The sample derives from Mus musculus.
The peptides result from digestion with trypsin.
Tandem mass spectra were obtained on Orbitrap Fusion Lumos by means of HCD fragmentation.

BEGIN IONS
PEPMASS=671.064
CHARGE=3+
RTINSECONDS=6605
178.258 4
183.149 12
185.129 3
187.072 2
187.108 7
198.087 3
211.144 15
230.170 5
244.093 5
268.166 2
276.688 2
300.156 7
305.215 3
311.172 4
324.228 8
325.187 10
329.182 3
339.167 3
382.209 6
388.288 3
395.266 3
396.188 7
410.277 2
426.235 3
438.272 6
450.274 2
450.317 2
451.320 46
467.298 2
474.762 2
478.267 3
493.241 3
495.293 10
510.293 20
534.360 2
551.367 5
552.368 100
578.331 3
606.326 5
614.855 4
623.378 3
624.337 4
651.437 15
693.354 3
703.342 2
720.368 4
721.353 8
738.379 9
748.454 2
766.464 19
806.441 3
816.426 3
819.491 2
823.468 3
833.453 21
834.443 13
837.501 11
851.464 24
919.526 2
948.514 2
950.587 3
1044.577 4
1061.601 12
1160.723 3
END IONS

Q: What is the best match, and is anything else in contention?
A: EGGLGPLNIPLLADVTK(tmtpro)
Estimated confidence: firm

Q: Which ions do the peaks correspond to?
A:
183.149	internal PL-CO
185.129	internal LA
187.072	b_2
211.144	internal PL
244.093	b_3
268.166	internal LGP
276.688	y_2^2
300.156	internal LAD
305.215	tag ion
324.228	internal IPL
325.187	internal PLN
339.167	b_4-H2O
382.209	internal GPLN
395.266	internal PLLA
396.188	b_5-H2O
438.272	internal PLNI
451.320	y_1
493.241	b_6-H2O
510.293	internal PLLAD
534.360	y_2-H2O
552.368	y_2
606.326	b_7-H2O
624.337	b_7
651.437	y_3
720.368	b_8-H2O
721.353	b_8-NH3
738.379	b_8
748.454	y_4-H2O
766.464	y_4
819.491	y_5-H2O
823.468	a_9
833.453	b_9-H2O
834.443	b_9-NH3
837.501	y_5
851.464	b_9
948.514	b_10
950.587	y_6
1044.577	b_11-NH3
1061.601	b_11
1160.723	y_8

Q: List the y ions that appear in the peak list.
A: y1, y2, y3, y4, y5, y6 and y8.